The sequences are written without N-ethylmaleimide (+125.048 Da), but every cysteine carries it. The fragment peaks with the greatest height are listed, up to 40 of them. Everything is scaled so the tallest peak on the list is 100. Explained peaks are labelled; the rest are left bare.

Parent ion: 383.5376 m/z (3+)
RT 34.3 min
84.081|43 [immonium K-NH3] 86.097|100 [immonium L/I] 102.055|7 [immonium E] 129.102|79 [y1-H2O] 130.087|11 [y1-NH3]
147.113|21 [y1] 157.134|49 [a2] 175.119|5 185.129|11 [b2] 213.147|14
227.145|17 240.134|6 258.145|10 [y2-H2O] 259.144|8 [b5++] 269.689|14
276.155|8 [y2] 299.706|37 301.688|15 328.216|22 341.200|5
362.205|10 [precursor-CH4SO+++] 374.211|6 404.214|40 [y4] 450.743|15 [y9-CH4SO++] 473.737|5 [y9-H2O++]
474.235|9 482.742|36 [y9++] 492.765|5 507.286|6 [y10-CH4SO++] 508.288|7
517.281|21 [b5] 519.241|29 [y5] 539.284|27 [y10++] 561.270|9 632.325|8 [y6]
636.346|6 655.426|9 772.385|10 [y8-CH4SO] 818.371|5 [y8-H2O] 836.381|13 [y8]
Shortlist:
  ALKGM(+15.99)IDGAEK	99%
Calculated mass: 1147.5907 Da; Precursor mass error: +0.2 ppm; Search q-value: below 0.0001; Measured neutral mass: 1147.591 Da

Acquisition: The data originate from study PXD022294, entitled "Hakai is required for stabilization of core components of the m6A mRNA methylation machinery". The sample was sourced from Drosophila melanogaster. Digest: trypsin. Precursors were fragmented using HCD; instrument: Q Exactive Plus.